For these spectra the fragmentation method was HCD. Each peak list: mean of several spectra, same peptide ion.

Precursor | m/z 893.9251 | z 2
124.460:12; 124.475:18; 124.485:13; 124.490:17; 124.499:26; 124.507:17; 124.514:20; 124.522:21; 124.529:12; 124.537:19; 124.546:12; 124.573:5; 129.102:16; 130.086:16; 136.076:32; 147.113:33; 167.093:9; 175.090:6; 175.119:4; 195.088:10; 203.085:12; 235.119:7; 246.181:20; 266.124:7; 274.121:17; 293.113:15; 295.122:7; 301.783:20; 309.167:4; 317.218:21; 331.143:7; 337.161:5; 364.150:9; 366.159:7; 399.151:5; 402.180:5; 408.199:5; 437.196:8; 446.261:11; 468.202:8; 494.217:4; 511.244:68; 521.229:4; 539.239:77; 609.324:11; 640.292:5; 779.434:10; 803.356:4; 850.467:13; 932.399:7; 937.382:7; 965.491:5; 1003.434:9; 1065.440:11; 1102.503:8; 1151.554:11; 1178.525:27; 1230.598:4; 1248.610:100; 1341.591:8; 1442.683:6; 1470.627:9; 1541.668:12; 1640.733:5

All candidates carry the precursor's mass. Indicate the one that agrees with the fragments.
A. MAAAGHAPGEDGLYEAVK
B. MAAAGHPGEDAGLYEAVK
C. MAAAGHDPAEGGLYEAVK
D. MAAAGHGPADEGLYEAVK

The answer is B.

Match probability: 0.99
Fragment annotation: 1248.610 (y12), 539.239 (b6), 511.244 (a6), 147.113 (y1), 136.076 (Imm-Y), 1178.525 (b13), 317.218 (y3), 246.181 (y2), 274.121 (b3), 129.102 (y1-18), 130.086 (y1-17), 293.113 (int YE), 850.467 (y8), 1541.668 (b16), 203.085 (b2), 1065.440 (b12), 609.324 (y5), 1151.554 (y11), 446.261 (y4), 779.434 (y7), 195.088 (int GH), 167.093 (int GH-28), 1470.627 (b15), 364.150 (int YEA), 1341.591 (b14), 235.119 (int HP), 937.382 (b10), 266.124 (int AGH), 175.090 (a2), 1442.683 (y14), 1640.733 (b17), 402.180 (b5), 337.161 (int AAGH), 399.151 (int PGED), 965.491 (y9), 1230.598 (y12-18), 521.229 (b6-18)